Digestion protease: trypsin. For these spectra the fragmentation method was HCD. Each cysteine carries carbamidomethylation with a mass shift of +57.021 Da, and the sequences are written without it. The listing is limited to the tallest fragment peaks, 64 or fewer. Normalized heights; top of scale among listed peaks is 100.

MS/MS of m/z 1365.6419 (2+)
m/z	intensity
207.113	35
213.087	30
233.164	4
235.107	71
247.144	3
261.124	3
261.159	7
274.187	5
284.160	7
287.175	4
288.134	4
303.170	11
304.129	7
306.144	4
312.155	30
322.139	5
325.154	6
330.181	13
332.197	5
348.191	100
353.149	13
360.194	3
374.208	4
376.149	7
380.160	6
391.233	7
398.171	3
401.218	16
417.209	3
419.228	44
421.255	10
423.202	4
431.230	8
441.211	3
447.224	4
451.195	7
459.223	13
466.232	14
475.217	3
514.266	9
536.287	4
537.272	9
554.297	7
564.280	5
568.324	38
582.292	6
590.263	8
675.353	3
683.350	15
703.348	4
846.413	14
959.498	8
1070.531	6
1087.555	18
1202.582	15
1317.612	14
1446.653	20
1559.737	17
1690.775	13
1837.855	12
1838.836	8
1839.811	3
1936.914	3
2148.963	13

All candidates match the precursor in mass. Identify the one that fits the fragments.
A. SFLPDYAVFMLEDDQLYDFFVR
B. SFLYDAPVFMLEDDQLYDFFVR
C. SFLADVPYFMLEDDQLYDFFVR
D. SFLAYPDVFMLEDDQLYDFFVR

D fits best.

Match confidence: firm, 99%
Ions assigned: 207.113 a2, 213.087 int. PD, 233.164 int. FL-CO, 235.107 b2, 247.144 int. VF, 261.124 int. YP, 261.159 int. FL, 274.187 y2, 312.155 int. PDV, 330.181 b3-H2O, 332.197 int. FLA, 348.191 b3, 376.149 int. YPD, 391.233 a4, 401.218 b4-H2O, 419.228 b4, 421.255 y3, 459.223 int. PDVF, 475.217 int. YPDV, 554.297 a5, 564.280 b5-H2O, 568.324 y4, 582.292 b5, 590.263 int. PDVFM, 683.350 y5, 703.348 int. PDVFML, 846.413 y6, 959.498 y7, 1070.531 y8-NH3, 1087.555 y8, 1202.582 y9, 1317.612 y10, 1446.653 y11, 1559.737 y12, 1690.775 y13, 1837.855 y14, 1936.914 y15